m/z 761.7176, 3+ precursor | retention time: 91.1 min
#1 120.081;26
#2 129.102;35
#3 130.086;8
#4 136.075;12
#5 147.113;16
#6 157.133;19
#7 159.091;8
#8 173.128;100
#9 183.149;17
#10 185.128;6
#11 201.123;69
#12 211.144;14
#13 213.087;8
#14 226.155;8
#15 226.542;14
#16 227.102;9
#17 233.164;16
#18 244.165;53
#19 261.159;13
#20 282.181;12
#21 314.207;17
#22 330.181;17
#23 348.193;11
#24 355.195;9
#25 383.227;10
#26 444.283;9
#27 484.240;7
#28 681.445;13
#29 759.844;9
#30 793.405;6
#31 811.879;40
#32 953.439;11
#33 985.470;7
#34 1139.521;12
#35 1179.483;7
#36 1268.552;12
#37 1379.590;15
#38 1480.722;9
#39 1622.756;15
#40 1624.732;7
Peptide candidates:
1) TVLFSIPEKEWC[Carbamidomethyl]SFDSLPK (99%)
PTMs: carbamidomethylation on C12; Elemental formula: C106H159N23O31S; Monoisotopic mass: 2282.1293 Da; Bond coverage: 10 of 18; Species: Fervidobacterium pennivorans; Measured neutral mass: 2282.131 Da
Annotated peaks: 120.081 [imm. F]; 129.102 [y1-H2O]; 130.086 [y1-NH3]; 147.113 [y1]; 159.091 [imm. W]; 173.128 [a2]; 183.149 [int IP-CO]; 201.123 [b2]; 211.144 [int IP]; 226.155 [y2-H2O]; 227.102 [int PE]; 233.164 [int LF-CO]; 244.165 [y2]; 261.159 [int LF]; 314.207 [b3]; 330.181 [int LFS-H2O]; 348.193 [int LFS]; 355.195 [int PEK]; 444.283 [y4]; 484.240 [int PEKE]; 793.405 [y7]; 811.879 [y13²⁺]; 953.439 [y8]; 985.470 [y16²⁺]; 1139.521 [y9]; 1268.552 [y10]; 1622.756 [y13]

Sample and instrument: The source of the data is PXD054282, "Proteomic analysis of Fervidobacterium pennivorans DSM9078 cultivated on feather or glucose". The sample material stems from Fervidobacterium pennivorans DSM 9078. Experimental condition: strain: DSM 9078; genome: CP003260. The protease used was trypsin. Run on Orbitrap Exploris 480.